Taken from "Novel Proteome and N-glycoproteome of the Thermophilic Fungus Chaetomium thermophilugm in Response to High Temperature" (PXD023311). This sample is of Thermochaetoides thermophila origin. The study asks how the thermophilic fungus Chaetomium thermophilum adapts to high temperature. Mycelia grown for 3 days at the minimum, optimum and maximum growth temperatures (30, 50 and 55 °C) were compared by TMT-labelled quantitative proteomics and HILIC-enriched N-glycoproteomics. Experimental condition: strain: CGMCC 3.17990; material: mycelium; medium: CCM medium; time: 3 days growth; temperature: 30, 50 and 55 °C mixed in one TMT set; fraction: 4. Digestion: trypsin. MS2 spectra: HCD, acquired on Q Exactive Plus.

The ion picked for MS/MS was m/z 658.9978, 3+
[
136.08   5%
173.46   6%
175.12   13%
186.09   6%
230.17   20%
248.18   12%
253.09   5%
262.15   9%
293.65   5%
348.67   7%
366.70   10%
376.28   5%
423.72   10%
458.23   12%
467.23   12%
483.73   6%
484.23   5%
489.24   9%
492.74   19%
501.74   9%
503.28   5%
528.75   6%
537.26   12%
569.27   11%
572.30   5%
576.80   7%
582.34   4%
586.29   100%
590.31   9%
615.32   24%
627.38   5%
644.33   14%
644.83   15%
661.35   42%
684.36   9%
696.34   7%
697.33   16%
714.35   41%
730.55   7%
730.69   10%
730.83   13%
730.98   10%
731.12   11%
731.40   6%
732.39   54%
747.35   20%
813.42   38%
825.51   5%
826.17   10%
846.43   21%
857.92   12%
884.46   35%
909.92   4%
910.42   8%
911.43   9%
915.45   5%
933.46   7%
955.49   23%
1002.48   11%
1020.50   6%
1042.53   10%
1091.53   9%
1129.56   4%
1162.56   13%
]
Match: [+229.1629]-WSSAANSSAAVQPGQER
Reliability: 99%
Modified residues: a TMT 6/10/11-plex tag on the N-terminus
Formula: C80[13C]4H132N25[15N]O29
Calculated mass: 1973.9758 Da
Precursor mass error: -2.1 ppm
Matched intensity: 61%
Cleavages seen: 13 of 16
Source protein: Ribosome biogenesis protein YTM1 (YTM1, G0SFB5)
Protein positions: 129-145
Organism: Chaetomium thermophilum
Residues the ladder does not order: W1-S2, G14-E16
Peak labels:
y5: 586.29
b5: 732.39
b4: 661.35
y6: 714.35
y7: 813.42
y8: 884.46
y9: 955.49
b6: 846.43
cleaved tag: 230.17
y6-17: 697.33
b10: 1162.56
y1: 175.12
y5-17: 569.27
b8-18: 1002.48
y10: 1042.53
y4: 489.24
b3: 590.31
b9: 1091.53
y6-18: 696.34
b7: 933.46
y6-18^2: 348.67
b8: 1020.50
internal-AN: 186.09
b3-18: 572.30
b7-18: 915.45
b2: 503.28
y5^2: 293.65
y11: 1129.56